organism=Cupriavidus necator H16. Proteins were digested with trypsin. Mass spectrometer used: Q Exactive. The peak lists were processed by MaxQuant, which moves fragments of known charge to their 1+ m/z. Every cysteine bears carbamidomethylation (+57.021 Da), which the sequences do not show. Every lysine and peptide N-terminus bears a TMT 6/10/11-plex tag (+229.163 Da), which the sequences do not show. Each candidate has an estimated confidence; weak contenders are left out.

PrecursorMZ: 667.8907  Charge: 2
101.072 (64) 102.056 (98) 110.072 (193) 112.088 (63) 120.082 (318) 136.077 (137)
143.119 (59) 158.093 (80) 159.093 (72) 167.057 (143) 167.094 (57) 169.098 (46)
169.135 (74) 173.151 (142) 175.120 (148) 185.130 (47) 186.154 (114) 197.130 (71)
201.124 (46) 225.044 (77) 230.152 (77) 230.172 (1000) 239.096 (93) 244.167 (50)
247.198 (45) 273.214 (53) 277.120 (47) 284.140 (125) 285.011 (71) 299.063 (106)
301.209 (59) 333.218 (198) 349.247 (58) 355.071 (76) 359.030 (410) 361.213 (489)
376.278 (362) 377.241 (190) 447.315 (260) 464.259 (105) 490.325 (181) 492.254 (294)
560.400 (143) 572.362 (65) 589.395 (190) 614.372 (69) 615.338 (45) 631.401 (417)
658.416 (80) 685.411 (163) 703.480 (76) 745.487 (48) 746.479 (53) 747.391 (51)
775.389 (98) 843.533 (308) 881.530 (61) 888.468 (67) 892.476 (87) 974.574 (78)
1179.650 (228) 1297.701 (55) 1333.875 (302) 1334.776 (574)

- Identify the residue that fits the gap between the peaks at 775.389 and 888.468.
  That is a gap of 113.079, so it matches leucine or isoleucine (L/I) (residue mass 113.084).

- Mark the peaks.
  376.278 (y1), 447.315 (y2), 560.400 (y3), 746.479 (y4), 843.533 (y5), 974.574 (y6), 361.213 (b1), 492.254 (b2), 775.389 (b4), 888.468 (b5), 333.218 (a1), 464.259 (a2), 747.391 (a4), 1334.776 (prec), 159.093 (Imm-W), 230.172 (cleaved tag)

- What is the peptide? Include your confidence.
  MMPWIAK (0.99)

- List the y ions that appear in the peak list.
  y1, y2, y3, y4, y5 and y6.

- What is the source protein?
  Ketol-acid reductoisomerase (NADP(+)) (ilvC, Q0KCU2), residues 323 to 329.

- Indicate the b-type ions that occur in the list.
  b1, b2, b4 and b5.

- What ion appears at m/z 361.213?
  m/z 361.213, ion b1, the first residue (M), charge 1+.